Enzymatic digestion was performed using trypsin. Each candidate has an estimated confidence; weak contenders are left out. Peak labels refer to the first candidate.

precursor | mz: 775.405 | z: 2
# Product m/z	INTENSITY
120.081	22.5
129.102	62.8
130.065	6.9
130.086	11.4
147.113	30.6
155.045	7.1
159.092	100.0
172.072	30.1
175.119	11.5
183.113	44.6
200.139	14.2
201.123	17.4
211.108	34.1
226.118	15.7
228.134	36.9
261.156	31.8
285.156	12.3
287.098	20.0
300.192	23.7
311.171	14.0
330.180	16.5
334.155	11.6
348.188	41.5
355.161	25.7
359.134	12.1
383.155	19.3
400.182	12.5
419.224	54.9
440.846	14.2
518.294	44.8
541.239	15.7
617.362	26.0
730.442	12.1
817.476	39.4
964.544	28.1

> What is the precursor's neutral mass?
The neutral mass is 1548.795 Da, from (m/z − 1.00728) × 2.

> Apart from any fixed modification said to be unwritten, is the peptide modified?
No modifications to list.

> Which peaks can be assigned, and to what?
120.081 = imm(F) | 129.102 = y1-H2O | 130.086 = y1-NH3 | 147.113 = y1 | 159.092 = imm(W) | 172.072 = int NG | 183.113 = int SI-H2O | 200.139 = a2 | 201.123 = int SI | 211.108 = b2-NH3 | 228.134 = b2 | 261.156 = y2 | 285.156 = b3 | 287.098 = int NGD | 300.192 = int SIV | 330.180 = y3-H2O | 334.155 = int WF | 348.188 = y3 | 359.134 = int GDW | 383.155 = b4-NH3 | 400.182 = b4 | 419.224 = y4 | 518.294 = y5 | 617.362 = y6 | 730.442 = y7 | 817.476 = y8 | 964.544 = y9

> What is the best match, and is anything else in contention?
LNGDWFSIVVASNK
Probability correct: 0.99

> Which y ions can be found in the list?
y1, y2, y3, y4, y5, y6, y7, y8 and y9.

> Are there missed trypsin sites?
There are none.

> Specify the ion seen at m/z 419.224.
Peak at m/z 419.224, assigned y4: the last 4 residues (ASNK), charge 1+.

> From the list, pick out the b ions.
b2, b3 and b4.